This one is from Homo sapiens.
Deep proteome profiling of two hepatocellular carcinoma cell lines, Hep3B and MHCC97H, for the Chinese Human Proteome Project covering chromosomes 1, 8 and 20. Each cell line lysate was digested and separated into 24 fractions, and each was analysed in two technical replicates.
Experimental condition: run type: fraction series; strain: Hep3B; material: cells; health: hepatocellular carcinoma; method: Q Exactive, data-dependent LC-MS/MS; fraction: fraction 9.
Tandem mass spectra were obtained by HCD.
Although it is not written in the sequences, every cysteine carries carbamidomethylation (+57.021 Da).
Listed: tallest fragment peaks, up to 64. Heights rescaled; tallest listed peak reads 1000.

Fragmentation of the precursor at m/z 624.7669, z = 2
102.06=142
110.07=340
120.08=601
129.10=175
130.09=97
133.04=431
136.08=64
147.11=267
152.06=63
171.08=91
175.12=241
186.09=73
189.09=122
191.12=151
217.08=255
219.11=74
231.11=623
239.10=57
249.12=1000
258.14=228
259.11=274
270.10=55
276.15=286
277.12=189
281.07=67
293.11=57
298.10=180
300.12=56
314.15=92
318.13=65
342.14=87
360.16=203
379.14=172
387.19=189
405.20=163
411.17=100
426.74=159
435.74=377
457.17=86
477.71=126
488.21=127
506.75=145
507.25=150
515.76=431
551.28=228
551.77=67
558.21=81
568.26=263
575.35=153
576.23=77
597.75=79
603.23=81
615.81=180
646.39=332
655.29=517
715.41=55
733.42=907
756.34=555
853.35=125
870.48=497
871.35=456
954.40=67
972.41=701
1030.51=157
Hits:
1. EFTDTSYEEK: confident
PTMs: none
Molecular formula: C54H77N11O23
Error: -0.1 ppm
Protein match: Glutathione S-transferase Mu 3 (GSTM3, P21266)
Species: Homo sapiens
Measured neutral mass: 1247.519 Da
Order not shown by the fragments: E1-F2, T3-D4
Annotation:
| m/z | ion |
|---|---|
| 249.12 | a2+ |
| 972.41 | y8+ |
| 120.08 | Imm-F |
| 756.34 | y6+ |
| 655.29 | y5+ |
| 276.15 | y2+ |
| 259.11 | b2-H2O+ |
| 147.11 | y1+ |
| 568.26 | y4+ |
| 217.08 | internal-TD |
| 258.14 | y2-H2O+ |
| 360.16 | b3-H2O+ |
| 387.19 | y3-H2O+ |
| 277.12 | b2+ |
| 129.10 | y1-H2O+ |
| 405.20 | y3+ |
| 102.06 | a1+ |
| 477.71 | y8-H2O++ |
| 853.35 | y7-H2O+ |
| 189.09 | internal-TS |
| 130.09 | y1-NH3+ |
| 171.08 | internal-TS-H2O |
| 576.23 | b5-H2O+ |
| 954.40 | y8-H2O+ |
| 318.13 | internal-TDT |
| 136.08 | Imm-Y |
| 293.11 | internal-YE |
| 300.12 | internal-TDT-H2O |